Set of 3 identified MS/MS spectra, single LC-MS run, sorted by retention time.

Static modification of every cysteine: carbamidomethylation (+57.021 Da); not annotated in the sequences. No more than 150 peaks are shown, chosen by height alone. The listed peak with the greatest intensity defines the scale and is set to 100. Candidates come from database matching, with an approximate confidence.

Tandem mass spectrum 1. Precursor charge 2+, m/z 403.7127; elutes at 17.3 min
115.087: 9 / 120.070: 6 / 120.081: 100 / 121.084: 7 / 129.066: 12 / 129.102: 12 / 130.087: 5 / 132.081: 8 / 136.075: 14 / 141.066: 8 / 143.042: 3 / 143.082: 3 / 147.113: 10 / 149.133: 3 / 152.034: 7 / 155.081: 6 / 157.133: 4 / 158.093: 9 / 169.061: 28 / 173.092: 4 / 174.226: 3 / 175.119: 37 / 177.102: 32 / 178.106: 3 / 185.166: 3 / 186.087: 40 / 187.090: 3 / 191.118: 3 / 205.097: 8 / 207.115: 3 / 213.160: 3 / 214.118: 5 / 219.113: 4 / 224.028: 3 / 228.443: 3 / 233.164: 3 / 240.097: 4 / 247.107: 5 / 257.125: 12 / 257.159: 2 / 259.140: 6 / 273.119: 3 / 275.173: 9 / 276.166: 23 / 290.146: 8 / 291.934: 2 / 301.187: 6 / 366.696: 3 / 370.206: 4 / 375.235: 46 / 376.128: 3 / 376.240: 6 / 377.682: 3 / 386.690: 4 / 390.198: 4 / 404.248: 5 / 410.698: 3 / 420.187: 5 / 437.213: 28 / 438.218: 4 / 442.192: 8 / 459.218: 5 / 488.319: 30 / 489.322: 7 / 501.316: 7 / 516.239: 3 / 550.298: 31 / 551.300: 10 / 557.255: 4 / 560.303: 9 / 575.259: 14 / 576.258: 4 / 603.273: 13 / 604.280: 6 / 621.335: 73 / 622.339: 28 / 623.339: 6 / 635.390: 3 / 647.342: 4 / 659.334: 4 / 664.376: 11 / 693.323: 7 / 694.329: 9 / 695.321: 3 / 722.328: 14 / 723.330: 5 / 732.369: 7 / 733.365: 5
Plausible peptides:
1) GQALFDR | 99%
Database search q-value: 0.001
Organism: Rattus norvegicus
Annotation: y1 175.119, y2 290.146, y3 437.213, y4 550.298, y5 621.335, b2 186.087, b3 257.125, b4 370.206, y2-NH3 273.119, y3-NH3 420.187, y6-NH3 732.369, b2-NH3 169.061, b3-NH3 240.097, a2 158.093, immonium F 120.081, immonium F isotope 121.084, b2 isotope 187.090, y3 isotope 438.218, y4 isotope 551.300, y5 isotope 622.339, y5 2nd isotope 623.339

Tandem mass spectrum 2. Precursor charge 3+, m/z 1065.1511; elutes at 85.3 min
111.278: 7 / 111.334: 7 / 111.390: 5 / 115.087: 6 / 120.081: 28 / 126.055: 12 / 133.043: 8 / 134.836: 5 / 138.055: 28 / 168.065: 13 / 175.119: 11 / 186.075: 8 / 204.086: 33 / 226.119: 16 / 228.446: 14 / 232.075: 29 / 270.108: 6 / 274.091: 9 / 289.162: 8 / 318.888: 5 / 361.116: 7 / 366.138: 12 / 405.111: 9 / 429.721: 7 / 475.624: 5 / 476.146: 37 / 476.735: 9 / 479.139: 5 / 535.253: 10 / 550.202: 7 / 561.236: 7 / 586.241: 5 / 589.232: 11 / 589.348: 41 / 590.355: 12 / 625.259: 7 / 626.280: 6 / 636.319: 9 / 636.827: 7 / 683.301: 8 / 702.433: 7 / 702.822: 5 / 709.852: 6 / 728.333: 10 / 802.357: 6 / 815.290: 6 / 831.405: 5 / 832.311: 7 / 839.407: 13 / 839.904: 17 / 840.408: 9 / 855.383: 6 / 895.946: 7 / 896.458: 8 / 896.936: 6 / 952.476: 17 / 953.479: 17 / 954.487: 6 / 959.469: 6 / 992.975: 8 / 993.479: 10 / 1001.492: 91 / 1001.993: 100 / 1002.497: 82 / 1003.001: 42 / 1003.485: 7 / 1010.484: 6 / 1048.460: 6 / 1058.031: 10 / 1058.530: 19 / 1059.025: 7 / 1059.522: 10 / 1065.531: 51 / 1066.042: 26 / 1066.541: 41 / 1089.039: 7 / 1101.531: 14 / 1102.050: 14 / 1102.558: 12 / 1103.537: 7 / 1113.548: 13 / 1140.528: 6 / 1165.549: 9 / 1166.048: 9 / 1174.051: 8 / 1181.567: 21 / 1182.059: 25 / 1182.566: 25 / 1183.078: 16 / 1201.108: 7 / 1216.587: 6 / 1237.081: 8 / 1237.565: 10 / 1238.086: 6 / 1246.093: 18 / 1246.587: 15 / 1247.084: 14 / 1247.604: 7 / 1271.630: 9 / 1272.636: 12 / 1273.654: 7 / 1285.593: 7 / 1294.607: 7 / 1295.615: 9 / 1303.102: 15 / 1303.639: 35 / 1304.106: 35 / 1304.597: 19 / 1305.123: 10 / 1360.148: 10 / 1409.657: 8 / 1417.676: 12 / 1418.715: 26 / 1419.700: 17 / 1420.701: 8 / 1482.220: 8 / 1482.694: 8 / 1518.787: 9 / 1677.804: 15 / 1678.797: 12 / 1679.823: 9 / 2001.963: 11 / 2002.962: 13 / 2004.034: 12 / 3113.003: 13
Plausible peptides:
1) ACEDINECSLPNICVFGTCHNLPGLFR | 99%
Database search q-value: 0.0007
Organism: Rattus norvegicus
Annotation: y1 175.119, y5 589.348, y6 702.433, y9 1113.548, y11 1271.630, y11++ 636.319, y12 1418.715, y12++ 709.852, y14 1677.804, y14++ 839.407, y15++ 895.946, y17 2001.963, y17++ 1001.492, y18++ 1058.031, y19++ 1101.531, y20++ 1181.567, y21++ 1246.093, y22++ 1303.102, b2 232.075, b3 361.116, b4 476.146, b5 589.232, b7 832.311, y17-NH3++ 992.975, y21-H2O++ 1237.081, y21-NH3++ 1237.565, y22-NH3++ 1294.607, b7-NH3 815.290, a5 561.236, int CED 405.111, immonium F 120.081, immonium C(cam) 133.043, y5 isotope 590.355, y11++ isotope 636.827, y14++ isotope 839.904, y14++ 2nd isotope 840.408, y17-NH3++ isotope 993.479, y17++ isotope 1001.993, y17++ 2nd isotope 1002.497, y17++ 3rd isotope 1003.001, y18++ isotope 1058.530, y18++ 2nd isotope 1059.025, y18++ 3rd isotope 1059.522, y20++ isotope 1182.059, y20++ 2nd isotope 1182.566, y20++ 3rd isotope 1183.078, y21++ isotope 1246.587, y21++ 2nd isotope 1247.084, y11 isotope 1272.636, y14 isotope 1678.797, y17 isotope 2002.962

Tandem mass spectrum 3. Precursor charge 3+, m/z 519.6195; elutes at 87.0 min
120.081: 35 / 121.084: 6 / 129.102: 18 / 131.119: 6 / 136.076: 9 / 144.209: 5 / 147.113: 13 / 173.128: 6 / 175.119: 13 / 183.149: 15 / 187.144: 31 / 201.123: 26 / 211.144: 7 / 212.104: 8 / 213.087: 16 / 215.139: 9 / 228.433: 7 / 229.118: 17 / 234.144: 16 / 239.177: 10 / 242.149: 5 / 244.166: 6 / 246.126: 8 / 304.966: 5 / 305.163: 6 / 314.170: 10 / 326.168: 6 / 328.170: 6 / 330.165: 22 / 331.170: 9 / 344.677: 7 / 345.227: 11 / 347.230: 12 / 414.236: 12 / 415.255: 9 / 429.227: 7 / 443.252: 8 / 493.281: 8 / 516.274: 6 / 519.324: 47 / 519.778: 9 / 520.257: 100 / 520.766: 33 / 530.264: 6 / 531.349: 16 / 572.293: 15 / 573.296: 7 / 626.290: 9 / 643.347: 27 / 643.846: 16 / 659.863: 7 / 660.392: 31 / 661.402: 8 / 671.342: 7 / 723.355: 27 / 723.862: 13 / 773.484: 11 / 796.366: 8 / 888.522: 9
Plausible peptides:
1) TIDIEPDIEALLSK | 99%
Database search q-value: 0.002
Organism: Rattus norvegicus
Annotation: y1 147.113, y2 234.144, y3 347.230, y5 531.349, y6 660.392, y7 773.484, y9++ 493.281, b2 215.139, b3 330.165, b4 443.252, b5 572.293, y1-H2O 129.102, a2 187.144, a4 415.255, int IEA 314.170, b3 isotope 331.170, b5 isotope 573.296

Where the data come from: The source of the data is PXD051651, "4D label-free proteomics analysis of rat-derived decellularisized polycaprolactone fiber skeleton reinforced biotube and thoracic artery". Material from Rattus norvegicus was analysed. Decellularized scaffolds trypsin-digested; peptides separated on EASY-nLC 1000 nano-UHPLC, NSI ionization, analysed label-free (4D) on Orbitrap Exploris 480. Enzyme: trypsin. Fragmentation used: HCD.